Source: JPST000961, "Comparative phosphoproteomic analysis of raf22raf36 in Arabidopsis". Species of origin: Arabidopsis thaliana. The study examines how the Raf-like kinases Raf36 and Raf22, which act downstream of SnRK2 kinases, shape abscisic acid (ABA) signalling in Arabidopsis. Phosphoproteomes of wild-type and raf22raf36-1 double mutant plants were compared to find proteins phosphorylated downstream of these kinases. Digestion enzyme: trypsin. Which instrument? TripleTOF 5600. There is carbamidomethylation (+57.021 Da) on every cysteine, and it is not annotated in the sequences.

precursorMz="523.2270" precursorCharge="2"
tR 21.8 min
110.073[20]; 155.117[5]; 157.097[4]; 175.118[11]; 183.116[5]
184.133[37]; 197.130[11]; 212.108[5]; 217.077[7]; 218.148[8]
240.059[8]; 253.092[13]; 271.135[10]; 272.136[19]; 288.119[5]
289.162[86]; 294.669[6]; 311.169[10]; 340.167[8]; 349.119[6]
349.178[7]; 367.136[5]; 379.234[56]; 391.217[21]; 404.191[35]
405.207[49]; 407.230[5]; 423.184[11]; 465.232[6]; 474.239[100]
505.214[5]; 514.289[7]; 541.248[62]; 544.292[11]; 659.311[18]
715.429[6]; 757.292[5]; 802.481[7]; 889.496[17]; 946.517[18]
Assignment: (-17.03)-QLS(+79.97)IHDNR (confidence 0.99)
Chemical formula: C40H65N14O17P
Theoretical neutral mass: 1044.4390 Da
Precursor error: +0.5 ppm
Bonds covered: 4 of 7
Neutral mass: 1044.439 Da
Order not fixed by the main ion series: Q1-I4
Interpreted peaks: y1 +R at 175.118, y2 +N at 289.162, y3 +D at 404.191, y4 +H at 541.248, b4 at 505.214, b6 +HD at 757.292, y2-NH3 at 272.136, b4-H3PO4 at 407.230, b5-H3PO4 at 544.292, b6-H3PO4 at 659.311, a2 at 197.130, prec-H3PO4(2+) at 474.239, internal-HD at 253.092, internal-HDN at 367.136, immonium H at 110.073